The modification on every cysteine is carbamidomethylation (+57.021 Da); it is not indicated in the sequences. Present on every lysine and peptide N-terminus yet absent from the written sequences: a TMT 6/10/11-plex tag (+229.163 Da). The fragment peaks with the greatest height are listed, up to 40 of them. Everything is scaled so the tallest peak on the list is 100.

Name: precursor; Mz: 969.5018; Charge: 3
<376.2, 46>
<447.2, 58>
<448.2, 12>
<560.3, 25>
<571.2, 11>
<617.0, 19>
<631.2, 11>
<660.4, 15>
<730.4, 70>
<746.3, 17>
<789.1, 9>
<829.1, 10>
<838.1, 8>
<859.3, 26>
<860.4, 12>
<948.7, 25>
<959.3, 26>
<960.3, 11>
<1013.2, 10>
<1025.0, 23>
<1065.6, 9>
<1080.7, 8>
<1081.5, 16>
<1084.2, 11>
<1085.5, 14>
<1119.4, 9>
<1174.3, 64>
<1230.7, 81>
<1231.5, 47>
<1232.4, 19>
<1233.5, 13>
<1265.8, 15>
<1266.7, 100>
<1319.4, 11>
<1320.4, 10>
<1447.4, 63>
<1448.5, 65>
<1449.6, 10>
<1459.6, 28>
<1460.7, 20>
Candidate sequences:
- TEAEEGLCLSQPSMDGILDAIAK - 0.99
PTMs: only the fixed ones | Elemental formula: C118[13C]8H210N28[15N]2O43S2 | Theoretical neutral mass: 2905.4819 Da | Matched intensity: 70% | Cleavages seen: 11 of 22 | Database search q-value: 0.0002 | Protein match: Exocyst complex component 3 (Exoc3, Q6KAR6) | Location: 524-546 | Organism: Mus musculus | Neutral mass: 2905.484 Da | Order not shown by the fragments: T1-L7, P12-I17
Assigned peaks: 1230.7 = b21++, 730.4 = y12++, 1448.5 = b11 M+1, 1174.3 = b20++, 1447.4 = b11, 447.2 = y2, 376.2 = y1, 1459.6 = y12, 959.3 = b7, 859.3 = y6, 560.3 = y3, 1025.0 = b17++, 1460.7 = y12 M+1, 746.3 = y5, 1081.5 = b18++, 1265.8 = b22++, 660.4 = b10++ or b4, 448.2 = y2 M+1, 860.4 = y6 M+1, 631.2 = y4, 960.3 = b7 M+1, 1319.4 = b10, 1320.4 = b10 M+1, 1119.4 = b8, 838.1 = y14++

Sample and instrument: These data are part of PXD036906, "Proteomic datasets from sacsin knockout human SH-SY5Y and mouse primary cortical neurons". Origin (species): Mus musculus. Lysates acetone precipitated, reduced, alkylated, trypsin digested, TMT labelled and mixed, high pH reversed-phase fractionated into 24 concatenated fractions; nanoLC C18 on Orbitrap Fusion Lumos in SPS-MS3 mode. Digested with trypsin. Fragmentation used: CID. The fragment scans are low resolution (about ±0.5 m/z).